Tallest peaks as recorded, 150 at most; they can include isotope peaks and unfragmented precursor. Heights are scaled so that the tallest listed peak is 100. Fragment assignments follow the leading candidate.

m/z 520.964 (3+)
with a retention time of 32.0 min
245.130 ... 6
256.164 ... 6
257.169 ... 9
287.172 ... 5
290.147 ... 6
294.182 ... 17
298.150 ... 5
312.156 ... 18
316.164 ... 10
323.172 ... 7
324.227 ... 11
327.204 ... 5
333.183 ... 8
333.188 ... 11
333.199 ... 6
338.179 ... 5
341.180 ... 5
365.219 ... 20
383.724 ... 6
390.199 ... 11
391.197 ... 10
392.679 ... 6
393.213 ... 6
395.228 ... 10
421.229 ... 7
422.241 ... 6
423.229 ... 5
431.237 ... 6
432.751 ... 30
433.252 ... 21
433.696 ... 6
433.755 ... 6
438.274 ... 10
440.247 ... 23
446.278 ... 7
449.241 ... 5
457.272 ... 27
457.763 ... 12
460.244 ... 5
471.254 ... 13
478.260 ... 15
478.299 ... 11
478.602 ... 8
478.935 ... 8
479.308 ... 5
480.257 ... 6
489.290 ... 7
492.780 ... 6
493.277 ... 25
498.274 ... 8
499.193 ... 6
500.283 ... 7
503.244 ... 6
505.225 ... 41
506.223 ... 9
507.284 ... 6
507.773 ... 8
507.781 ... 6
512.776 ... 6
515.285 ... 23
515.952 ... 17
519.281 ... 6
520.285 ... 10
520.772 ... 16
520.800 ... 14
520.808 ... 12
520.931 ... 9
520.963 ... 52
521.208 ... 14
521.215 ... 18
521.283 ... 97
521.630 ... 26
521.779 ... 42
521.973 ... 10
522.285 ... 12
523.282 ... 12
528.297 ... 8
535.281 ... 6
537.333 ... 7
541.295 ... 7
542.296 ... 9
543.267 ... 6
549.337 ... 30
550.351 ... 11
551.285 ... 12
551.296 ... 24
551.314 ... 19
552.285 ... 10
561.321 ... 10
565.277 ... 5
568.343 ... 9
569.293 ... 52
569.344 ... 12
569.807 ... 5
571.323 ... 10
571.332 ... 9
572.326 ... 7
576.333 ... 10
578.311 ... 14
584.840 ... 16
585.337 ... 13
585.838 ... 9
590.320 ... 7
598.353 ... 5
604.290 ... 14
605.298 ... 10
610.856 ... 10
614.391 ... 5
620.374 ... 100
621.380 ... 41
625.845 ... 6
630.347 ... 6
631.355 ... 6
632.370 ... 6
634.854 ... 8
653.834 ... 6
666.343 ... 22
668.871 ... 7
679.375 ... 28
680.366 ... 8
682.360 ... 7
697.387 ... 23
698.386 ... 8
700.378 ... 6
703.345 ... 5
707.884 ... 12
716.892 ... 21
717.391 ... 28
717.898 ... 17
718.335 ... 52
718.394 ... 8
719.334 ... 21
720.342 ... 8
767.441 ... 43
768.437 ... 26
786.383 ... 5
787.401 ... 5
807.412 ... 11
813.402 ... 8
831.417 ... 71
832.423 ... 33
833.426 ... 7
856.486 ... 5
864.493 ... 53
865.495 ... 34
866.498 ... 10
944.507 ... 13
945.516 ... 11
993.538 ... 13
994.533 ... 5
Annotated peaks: 256.164 = internal AAL; 290.147 = internal FAA; 294.182 = y2; 312.156 = internal PDV; 316.164 = internal PFA; 323.172 = b3-H2O; 327.204 = internal AALA; 341.180 = b3; 365.219 = y3; 422.241 = b4-H2O; 423.229 = b4-NH3; 432.751 = y8++; 433.252 = y8++ M+1; 433.755 = y8++ M+2; 440.247 = b4; 471.254 = b8++; 478.260 = y13+++; 478.299 = y4; 500.283 = internal PFAAL; 515.285 = precursor-NH3+++; 520.963 = precursor+++; 542.296 = b10++; 549.337 = y5; 551.314 = b5-NH3; 561.321 = y10++; 568.343 = b5; 569.293 = internal PDVKE; 571.323 = internal PFAALA; 572.326 = internal PFAALA M+1; 590.320 = b11-NH3++; 610.856 = y11++; 620.374 = y6; 621.380 = y6 M+1; 625.845 = b12-NH3++; 666.343 = internal PDVKEP; 679.375 = b6-H2O; 680.366 = b6-NH3; 697.387 = b6; 698.386 = b6 M+1; 707.884 = b13++; 716.892 = y13++; 717.391 = y13++ M+1; 717.898 = y13++ M+2; 718.394 = y13++ M+3; 767.441 = y7; 864.493 = y8; 865.495 = y8 M+1; 866.498 = y8 M+2; 993.538 = y9; 994.533 = y9 M+1
Ranking:
1. KPDVKEPFAALAFK | 99%
Modified residues: none
Cleavages seen: 12 of 13
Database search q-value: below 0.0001
Source protein: Elongation factor G (fusA, A0ABY0LZK5)
Protein positions: 321-334
Observed mass: 1559.870 Da
Residues whose order the peaks leave open: P2-D3

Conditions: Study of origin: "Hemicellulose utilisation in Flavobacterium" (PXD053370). Organism of origin: Flavobacterium sp. F52. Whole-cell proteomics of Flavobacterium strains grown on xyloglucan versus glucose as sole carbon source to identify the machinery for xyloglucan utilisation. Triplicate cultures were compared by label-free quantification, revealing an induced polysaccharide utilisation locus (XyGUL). Sample conditions: strain: DSM2064 (UW101); material: whole cells; medium: minimal A medium with glucose. enzyme=trypsin. Instrument = Orbitrap Fusion.